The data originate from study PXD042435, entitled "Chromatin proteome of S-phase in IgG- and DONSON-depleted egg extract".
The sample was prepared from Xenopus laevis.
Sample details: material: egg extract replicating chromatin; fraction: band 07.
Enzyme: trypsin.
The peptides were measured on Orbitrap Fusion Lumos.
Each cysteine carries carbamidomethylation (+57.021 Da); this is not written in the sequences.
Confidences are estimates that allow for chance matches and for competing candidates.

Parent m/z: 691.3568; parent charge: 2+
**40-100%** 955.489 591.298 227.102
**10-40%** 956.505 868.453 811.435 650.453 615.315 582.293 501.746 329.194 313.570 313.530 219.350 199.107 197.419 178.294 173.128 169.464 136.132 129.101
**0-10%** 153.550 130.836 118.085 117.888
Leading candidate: SLPESGPVSAQPGR [0.90]
PTMs: none | Chemical formula: C58H96N18O21 | Monoisotopic mass: 1380.6997 Da | Precursor mass error: -0.5 ppm | Matched intensity: 63% | Backbone bonds with an ion: 6 of 13 | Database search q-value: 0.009 | Order not shown by the fragments: S1-L2, P3-E4, P7-V8, S9-Q11, P12-R14
Identified fragments:
y12 2+	591.30
y10	955.49
internal-PE	227.10
y9	868.45
y8	811.44
y3	329.19
y12-H2O 2+	582.29
a2	173.13
internal-PE-CO	199.11
y6	615.32